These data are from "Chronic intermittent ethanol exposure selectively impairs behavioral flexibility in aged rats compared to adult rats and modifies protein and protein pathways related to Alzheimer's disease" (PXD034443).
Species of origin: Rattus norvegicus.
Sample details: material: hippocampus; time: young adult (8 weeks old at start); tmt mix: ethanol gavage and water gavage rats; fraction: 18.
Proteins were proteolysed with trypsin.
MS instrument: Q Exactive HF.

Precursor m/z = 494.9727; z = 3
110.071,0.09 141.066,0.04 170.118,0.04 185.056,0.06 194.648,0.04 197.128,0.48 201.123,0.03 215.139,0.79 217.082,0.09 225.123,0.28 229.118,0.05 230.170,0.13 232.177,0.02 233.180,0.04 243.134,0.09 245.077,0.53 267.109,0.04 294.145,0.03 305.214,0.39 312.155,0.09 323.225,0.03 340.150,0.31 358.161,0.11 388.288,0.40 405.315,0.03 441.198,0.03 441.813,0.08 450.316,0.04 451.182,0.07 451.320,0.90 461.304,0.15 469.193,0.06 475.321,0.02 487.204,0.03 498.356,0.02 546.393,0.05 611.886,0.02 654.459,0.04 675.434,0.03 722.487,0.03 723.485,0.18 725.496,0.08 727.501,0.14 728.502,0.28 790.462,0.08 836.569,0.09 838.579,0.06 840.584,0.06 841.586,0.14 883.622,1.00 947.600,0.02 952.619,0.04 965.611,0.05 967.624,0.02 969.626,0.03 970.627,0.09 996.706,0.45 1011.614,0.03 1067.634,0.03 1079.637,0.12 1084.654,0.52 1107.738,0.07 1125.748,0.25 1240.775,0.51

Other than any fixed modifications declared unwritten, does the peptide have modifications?
Yep: a TMTpro tag on K6 and a TMTpro tag on K7.

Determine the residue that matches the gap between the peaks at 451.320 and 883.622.
gap=432.302; residue=lysine (K) with a TMTpro tag; residue mass=432.302

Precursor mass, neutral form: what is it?
1481.896 Da; that is (m/z − 1.00728) times 3.

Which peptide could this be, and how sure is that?
  ELDELK[TMTpro]K[TMTpro] - 95%

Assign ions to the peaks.
201.123 (int. LD-CO) | 215.139 (a2) | 217.082 (int. DE-CO) | 225.123 (b2-H2O) | 229.118 (int. LD) | 243.134 (b2) | 245.077 (int. DE) | 305.214 (tag ion) | 340.150 (b3-H2O) | 358.161 (b3) | 451.320 (y1) | 469.193 (b4-H2O) | 487.204 (b4) | 546.393 (int. LK[TMTpro]) | 611.886 (y5-H2O 2+) | 675.434 (int. ELK[TMTpro]) | 790.462 (int. DELK[TMTpro]) | 883.622 (y2) | 996.706 (y3) | 1107.738 (y4-H2O) | 1125.748 (y4) | 1240.775 (y5)

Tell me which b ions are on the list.
b2, b3 and b4.

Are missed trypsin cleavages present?
Cleavage did not occur after K6; the total is 1.